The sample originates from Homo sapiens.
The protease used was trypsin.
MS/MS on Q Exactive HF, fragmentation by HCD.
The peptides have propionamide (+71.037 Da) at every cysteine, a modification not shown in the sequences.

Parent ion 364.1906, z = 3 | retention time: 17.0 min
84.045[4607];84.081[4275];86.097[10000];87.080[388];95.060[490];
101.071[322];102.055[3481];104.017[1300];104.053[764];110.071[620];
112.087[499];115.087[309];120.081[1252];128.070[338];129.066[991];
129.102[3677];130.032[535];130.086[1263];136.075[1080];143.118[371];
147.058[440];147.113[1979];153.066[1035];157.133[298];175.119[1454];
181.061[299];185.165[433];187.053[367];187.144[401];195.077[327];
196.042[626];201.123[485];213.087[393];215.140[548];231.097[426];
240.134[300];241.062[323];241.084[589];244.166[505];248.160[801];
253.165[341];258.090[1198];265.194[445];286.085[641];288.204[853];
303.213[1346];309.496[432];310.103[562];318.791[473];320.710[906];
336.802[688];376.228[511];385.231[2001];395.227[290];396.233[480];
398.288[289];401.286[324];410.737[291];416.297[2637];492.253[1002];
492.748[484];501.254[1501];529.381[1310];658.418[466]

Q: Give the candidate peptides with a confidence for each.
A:
* ECEEIIRK [confident, 99%]

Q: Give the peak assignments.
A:
84.045,imm. E-H2O
84.081,imm. K-NH3
86.097,imm. L/I
102.055,a(1)
112.087,imm. R-NH3
129.102,y(1)-H2O
130.086,y(1)-NH3
147.113,y(1)
265.194,y(4)++
286.085,b(2)-H2O
303.213,y(2)
320.710,y(5)-H2O++
385.231,y(6)-H2O++
398.288,y(3)-H2O
416.297,y(3)
529.381,y(4)
658.418,y(5)

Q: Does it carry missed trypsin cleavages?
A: 1 missed, following R7.